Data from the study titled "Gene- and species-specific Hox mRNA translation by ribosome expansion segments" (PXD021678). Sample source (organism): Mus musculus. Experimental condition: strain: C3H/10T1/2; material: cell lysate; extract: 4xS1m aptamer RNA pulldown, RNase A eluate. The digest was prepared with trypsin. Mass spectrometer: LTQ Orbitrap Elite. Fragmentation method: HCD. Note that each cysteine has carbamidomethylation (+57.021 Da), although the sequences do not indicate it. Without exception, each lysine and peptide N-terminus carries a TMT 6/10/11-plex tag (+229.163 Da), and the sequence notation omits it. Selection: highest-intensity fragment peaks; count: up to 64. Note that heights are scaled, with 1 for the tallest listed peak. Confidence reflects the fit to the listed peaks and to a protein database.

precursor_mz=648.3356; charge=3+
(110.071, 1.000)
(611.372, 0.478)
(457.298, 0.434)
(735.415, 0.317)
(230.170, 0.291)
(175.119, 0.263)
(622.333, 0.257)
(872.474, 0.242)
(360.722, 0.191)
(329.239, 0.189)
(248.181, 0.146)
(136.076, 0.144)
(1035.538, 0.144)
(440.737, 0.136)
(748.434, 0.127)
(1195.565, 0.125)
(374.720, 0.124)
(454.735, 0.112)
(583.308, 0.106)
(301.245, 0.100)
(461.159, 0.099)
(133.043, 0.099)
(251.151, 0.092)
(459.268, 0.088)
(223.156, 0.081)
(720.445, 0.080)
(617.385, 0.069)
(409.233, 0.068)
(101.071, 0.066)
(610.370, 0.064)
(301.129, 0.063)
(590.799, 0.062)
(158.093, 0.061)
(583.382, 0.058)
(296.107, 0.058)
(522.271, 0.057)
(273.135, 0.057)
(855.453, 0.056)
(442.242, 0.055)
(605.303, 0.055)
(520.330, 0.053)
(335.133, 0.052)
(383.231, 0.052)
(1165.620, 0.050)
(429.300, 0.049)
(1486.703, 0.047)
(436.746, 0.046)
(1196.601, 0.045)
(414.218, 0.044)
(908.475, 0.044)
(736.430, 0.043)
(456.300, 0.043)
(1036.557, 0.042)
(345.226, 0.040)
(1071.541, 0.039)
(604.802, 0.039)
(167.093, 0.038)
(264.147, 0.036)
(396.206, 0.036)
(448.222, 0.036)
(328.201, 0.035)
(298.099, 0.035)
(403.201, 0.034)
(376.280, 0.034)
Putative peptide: VQPGHCYHLYNGLR
Reliability: very high, 99%
PTMs: only the fixed ones
Formula: C84[13C]4H132N25[15N]O22S
Matched intensity: 77%
Bond coverage: 11 of 13
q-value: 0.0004
Neutral mass: 1941.985 Da
Peak identities: 175.12 is y1+ +R; 345.23 is y3+ +GL; 459.27 is y4+ +N; 622.33 is y5+ +Y; 735.42 is y6+ +L; 872.47 is y7+ +H; 436.75 is y7++; 1035.54 is y8+ +Y; 1195.57 is y9+ +C; 1486.70 is y12+ +PGH; 329.24 is b1+ +V; 457.30 is b2+ +Q; 611.37 is b4+ +PG; 748.43 is b5+ +H; 374.72 is b5++; 454.74 is b6++ +C; 604.80 is b8++ +YH; 158.09 is y1-NH3+; 328.20 is y3-NH3+; 442.24 is y4-NH3+; 605.30 is y5-NH3+; 855.45 is y7-NH3+; 301.25 is a1+; 429.30 is a2+; 583.38 is a4+; 223.16 is int(HL-CO); 251.15 is int(HL); 273.14 is int(YH-CO); 298.10 is int(HC); 301.13 is int(YH); 335.13 is int(YNG); 448.22 is int(LYNG); 461.16 is int(HCY); 101.07 is immonium Q; 110.07 is immonium H; 133.04 is immonium C(cam); 136.08 is immonium Y; 230.17 is intact tag